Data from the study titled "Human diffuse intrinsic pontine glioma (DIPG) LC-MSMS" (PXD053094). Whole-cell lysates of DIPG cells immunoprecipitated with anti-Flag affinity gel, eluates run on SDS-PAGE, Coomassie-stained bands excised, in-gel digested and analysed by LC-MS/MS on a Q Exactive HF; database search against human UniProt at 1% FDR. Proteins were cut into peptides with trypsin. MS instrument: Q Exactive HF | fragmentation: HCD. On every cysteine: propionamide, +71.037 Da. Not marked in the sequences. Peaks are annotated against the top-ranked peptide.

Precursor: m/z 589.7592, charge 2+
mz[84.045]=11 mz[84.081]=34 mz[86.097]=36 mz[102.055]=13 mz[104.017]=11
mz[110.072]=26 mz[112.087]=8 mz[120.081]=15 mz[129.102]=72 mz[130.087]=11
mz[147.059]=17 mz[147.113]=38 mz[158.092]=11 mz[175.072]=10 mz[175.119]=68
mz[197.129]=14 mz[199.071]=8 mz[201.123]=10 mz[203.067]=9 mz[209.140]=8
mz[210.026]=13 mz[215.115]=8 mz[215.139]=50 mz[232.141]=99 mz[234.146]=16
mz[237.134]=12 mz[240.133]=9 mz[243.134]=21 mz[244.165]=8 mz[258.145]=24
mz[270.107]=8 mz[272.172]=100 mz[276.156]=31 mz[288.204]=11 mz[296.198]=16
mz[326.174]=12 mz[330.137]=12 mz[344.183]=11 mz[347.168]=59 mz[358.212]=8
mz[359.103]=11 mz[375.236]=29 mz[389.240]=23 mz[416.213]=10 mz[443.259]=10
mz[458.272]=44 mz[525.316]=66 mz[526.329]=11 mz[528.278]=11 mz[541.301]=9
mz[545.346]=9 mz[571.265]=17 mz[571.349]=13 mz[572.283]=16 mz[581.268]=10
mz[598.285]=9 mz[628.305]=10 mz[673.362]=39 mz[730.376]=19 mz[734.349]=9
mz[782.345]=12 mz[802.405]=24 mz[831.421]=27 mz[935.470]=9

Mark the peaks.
{"y1": 175.119, "y4": 458.272, "y6": 673.362, "y7": 802.405, "E immonium": 102.055, "b3-H2O": 359.103, "y1-NH3": 158.092, "E-H2O immonium": 84.045, "a2": 175.072, "b2": 203.067, "R-NH3 immonium": 112.087}

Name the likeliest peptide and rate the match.
DSCESQPSVR
Match confidence: near certain

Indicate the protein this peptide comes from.
Isoform 2 of HBS1-like protein (HBS1L, Q9Y450-2), residues 234 to 243.

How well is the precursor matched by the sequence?
Taking 589.7590 as the calculated m/z, the error equals +0.4 ppm.